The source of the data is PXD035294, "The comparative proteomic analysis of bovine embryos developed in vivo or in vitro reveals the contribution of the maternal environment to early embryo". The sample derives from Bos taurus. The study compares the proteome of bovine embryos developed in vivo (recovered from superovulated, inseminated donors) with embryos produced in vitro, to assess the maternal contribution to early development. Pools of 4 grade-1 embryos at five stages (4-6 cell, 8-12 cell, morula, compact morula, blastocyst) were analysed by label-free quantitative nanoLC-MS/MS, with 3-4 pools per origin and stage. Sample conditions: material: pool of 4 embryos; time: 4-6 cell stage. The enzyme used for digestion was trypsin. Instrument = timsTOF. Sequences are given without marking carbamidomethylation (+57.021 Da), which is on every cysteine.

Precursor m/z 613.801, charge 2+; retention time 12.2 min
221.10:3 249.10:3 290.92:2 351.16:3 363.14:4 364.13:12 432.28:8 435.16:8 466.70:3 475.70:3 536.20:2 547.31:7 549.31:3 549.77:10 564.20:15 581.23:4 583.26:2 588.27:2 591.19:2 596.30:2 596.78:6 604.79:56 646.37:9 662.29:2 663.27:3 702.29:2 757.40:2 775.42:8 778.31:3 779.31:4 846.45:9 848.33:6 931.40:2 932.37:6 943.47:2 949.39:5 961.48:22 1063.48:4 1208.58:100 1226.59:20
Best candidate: QHDAEVDATLK, very high, 99%
Modifications: none
Chemical formula: C51H83N15O20
Calculated monoisotopic mass: 1225.5939 Da
Backbone bonds with an ion: 7 of 10
Source protein: Collagen alpha-1(II) chain (COL2A1, P02459)
Protein's organism: Bos taurus
Measured neutral mass: 1225.587 Da
Stretches of unproven order: A8-K11
Annotated peaks: p-18(2+) (604.79), y9 (961.48), p (1226.59), b5-17 (564.20), b3-17 (364.13), y10(2+) (549.77), y6 (646.37), y8 (846.45), y7 (775.42), b4-17 (435.16), y4 (432.28), y5 (547.31), b8-18 (848.33), b9-18 (949.39), b10-17 (1063.48), b5 (581.23), b3-18 (363.14), b7-17 (778.31), b2-17 (249.10), b9-17(2+) (475.70), b6-17 (663.27), b6-18 (662.29), y7-18 (757.40), y9-18 (943.47)